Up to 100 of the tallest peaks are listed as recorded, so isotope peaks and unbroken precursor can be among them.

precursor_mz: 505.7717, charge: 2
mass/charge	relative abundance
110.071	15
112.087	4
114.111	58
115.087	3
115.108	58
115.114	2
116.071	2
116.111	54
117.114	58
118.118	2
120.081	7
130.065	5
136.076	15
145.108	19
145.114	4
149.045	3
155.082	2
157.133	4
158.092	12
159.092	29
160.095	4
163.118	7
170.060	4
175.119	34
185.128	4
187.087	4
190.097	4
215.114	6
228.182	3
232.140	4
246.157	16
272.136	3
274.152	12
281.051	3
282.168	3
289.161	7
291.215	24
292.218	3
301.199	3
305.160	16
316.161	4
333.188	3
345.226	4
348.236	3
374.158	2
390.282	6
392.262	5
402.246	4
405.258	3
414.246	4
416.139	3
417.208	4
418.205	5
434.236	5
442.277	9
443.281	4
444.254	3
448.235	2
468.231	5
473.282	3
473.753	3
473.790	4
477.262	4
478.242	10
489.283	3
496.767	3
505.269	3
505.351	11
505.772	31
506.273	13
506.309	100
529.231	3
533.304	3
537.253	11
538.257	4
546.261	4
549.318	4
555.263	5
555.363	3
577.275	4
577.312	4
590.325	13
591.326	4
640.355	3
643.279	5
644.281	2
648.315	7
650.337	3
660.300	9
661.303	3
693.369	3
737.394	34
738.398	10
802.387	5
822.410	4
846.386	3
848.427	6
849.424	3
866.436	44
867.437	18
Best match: [iTRAQ4plex]-EFGVTTGR (0.99)
Molecular formula: C41[13C]3H71N12[15N]O14
Mass error: -2.6 ppm
Bonds covered: 7 of 7
Protein: Adenylosuccinate synthetase isozyme 2 (Adss2, P46664)
Residues: 327-334
Taxon: Mus musculus
Neutral mass: 1009.529 Da
Residues whose order the peaks leave open: none
Peak labels:
175.119 y1
232.140 y2
333.188 y3
434.236 y4
533.304 y5
590.325 y6
737.394 y7
274.152 b1
478.242 b3
577.312 b4
158.092 y1-NH3
215.114 y2-NH3
316.161 y3-NH3
417.208 y4-NH3
246.157 a1
549.318 a4
496.767 parent-H2O(2+)
505.772 parent(2+)
112.087 imm. R-NH3
120.081 imm. F
145.108 whole tag
114.111 reporter ion
115.108 reporter ion
115.114 reporter ion
116.111 reporter ion
117.114 reporter ion
118.118 reporter ion 13C
506.273 parent(2+) 13C
591.326 y6 13C
738.398 y7 13C

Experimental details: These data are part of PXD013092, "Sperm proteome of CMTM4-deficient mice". Organism(s): Mus musculus. The sample: material: sperm; itraq mix: Cmtm4 knockout and wild type. Protease for the digest: trypsin. Data were collected on Q Exactive.